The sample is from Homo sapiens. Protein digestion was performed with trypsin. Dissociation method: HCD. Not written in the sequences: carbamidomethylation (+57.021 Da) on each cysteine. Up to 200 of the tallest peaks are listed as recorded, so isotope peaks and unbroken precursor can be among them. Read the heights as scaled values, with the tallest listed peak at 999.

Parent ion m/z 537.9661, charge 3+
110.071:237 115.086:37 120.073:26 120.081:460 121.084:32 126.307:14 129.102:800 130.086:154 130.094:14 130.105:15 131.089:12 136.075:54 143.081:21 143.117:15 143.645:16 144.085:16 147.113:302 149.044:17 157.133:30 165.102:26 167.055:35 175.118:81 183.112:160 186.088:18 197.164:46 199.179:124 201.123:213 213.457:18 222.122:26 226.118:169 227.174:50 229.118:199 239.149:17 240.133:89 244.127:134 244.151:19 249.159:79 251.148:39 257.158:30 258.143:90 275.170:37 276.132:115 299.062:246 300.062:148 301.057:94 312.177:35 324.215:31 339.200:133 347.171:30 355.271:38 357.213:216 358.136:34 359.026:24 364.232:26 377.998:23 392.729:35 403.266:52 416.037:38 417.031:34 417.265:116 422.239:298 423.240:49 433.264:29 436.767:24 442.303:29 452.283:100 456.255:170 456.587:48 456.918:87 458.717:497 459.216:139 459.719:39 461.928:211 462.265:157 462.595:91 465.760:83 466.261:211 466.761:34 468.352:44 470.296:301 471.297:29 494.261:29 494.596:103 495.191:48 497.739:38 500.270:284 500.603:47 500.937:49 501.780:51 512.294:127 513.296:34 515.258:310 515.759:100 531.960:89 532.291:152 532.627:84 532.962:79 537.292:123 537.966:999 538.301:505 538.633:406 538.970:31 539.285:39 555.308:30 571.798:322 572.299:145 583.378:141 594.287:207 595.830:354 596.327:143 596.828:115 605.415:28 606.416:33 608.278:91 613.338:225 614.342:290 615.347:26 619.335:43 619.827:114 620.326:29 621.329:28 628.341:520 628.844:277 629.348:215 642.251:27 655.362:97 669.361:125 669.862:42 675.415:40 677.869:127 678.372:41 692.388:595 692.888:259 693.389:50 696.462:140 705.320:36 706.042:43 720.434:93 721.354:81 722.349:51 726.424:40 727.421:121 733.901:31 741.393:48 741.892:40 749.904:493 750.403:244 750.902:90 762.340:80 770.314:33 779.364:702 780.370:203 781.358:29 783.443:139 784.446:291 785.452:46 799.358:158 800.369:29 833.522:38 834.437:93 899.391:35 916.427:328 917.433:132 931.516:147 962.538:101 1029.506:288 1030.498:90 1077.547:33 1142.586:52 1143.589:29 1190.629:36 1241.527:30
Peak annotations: 110.071: immonium H | 120.081: immonium F | 121.084: immonium F isotope | 129.102: y1-H2O | 130.086: y1-NH3 | 130.105: y1-H2O isotope | 131.089: y1-NH3 isotope | 147.113: y1 | 186.088: int(GQ) | 199.179: int(LI-CO) | 201.123: a2 | 227.174: int(LI) | 229.118: b2 | 244.127: int(DK) | 251.148: int(LH) | 257.158: y2-H2O | 258.143: y2-NH3 | 275.170: y2 | 276.132: int(FQ) | 339.200: b3-H2O | 355.271: int(KLI) | 357.213: b3 | 358.136: int(GQGD) | 364.232: int(ILH) | 417.265: b7++ | 422.239: y3 | 423.240: y3 isotope | 436.767: b8-H2O++ | 442.303: a4 | 452.283: b4-H2O | 458.717: y8++ | 459.216: y8++ isotope | 459.719: y8++ 2nd isotope | 461.928: y12+++ | 462.265: y12+++ isotope | 462.595: y12+++ 2nd isotope | 468.352: int(KLIL) | 470.296: b4 | 471.297: b4 isotope | 500.270: y13+++ | 500.603: y13+++ isotope | 500.937: y13+++ 2nd isotope | 515.258: y9++ | 515.759: y9++ isotope | 531.960: precursor-H2O+++ | 532.291: precursor-NH3+++ | 532.627: precursor-NH3+++ isotope | 532.962: precursor-NH3+++ 2nd isotope | 537.966: precursor+++ | 538.301: precursor+++ isotope | 538.633: precursor+++ 2nd isotope | 538.970: precursor+++ 3rd isotope | 571.798: y10++ | 572.299: y10++ isotope | 583.378: b5 | 594.287: y5 | 595.830: b11++ | 596.327: b11++ isotope | 596.828: b11++ 2nd isotope | 619.335: y11-H2O++ | 619.827: y11-NH3++ | 620.326: y11-NH3++ isotope | 628.341: y11++ | 628.844: y11++ isotope | 629.348: y11++ 2nd isotope | 669.361: b12++ | 669.862: b12++ isotope | 692.388: y12++ | 692.888: y12++ isotope | 693.389: y12++ 2nd isotope | 696.462: b6 | 705.320: y6-NH3 | 722.349: y6 | 741.393: y13-NH3++ | 741.892: y13-NH3++ isotope | 749.904: y13++ | 750.403: y13++ isotope | 750.902: y13++ 2nd isotope | 762.340: y7-NH3 | 779.364: y7 | 780.370: y7 isotope | 833.522: b7 | 899.391: y8-NH3 | 916.427: y8 | 917.433: y8 isotope | 1029.506: y9 | 1142.586: y10 | 1143.589: y10 isotope
Rank 1: LDKLILHGQGDFQK
Conf.: secure, 99%
PTMs: none
Formula: C73H118N20O21
Calculated mass: 1610.8780 Da
Matched intensity: 73%
Bond coverage: 12 of 13
Source protein: Alpha-protein kinase 1 (ALPK1, Q96QP1)
Residues: 441-454
Order not fixed by the main ion series: G10-D11
Probable co-eluting peptide: AAFGLTTVHR [z=2] - 143.081: b2 | 175.118: y1 | 312.177: y2 | 347.171: b4 | 512.294: y4 | 613.338: y5 | 726.424: y6 | 783.443: y7